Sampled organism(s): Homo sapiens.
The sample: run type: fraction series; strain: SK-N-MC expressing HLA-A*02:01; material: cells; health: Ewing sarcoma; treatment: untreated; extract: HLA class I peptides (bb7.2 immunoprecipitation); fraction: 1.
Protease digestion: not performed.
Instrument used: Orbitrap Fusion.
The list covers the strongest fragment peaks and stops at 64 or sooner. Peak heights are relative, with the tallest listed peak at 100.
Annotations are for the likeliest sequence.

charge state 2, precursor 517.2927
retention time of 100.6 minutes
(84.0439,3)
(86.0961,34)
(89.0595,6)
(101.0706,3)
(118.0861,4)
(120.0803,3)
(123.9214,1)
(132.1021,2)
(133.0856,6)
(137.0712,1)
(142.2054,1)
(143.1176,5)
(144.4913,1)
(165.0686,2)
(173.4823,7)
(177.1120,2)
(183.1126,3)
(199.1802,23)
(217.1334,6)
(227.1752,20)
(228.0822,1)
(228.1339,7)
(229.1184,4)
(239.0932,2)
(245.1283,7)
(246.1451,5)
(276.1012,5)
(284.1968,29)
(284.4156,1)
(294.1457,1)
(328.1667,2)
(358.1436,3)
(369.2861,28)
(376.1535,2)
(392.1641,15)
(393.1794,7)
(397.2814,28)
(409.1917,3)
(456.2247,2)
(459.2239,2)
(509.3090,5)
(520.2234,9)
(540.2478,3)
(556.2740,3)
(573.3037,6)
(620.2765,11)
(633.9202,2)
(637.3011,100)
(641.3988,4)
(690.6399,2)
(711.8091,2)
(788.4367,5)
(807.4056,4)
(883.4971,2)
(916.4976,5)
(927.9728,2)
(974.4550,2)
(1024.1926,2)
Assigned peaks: 637.3011 y5+, 86.0961 L/I immonium, 284.1968 b3+, 397.2814 b4+, 369.2861 a4+, 199.1802 a2+, 227.1752 b2+, 392.1641 internal-PFM(+15.99), 620.2765 y5-NH3+, 520.2234 internal-PFM(+15.99)Q, 228.1339 y2-H2O+, 245.1283 internal-PF, 393.1794 y3+, 573.3037 y5-CH4SO+, 217.1334 internal-PF-CO, 246.1451 y2+, 276.1012 internal-M(+15.99)Q, 788.4367 b7+, 916.4976 b8+, 807.4056 y7+, 229.1184 y2-NH3+, 641.3988 b6+, 118.0861 y1+, 540.2478 y4+, 101.0706 Q immonium, 120.0803 F immonium, 84.0439 Q-NH3 immonium, 376.1535 y3-NH3+
Top candidate: LLGIPFM(+15.99)QV
Certainty: 99%
Modifications: oxidation on M7 | Error: +3.0 ppm | Share of listed intensity explained: 83% | Bonds covered: 7 of 8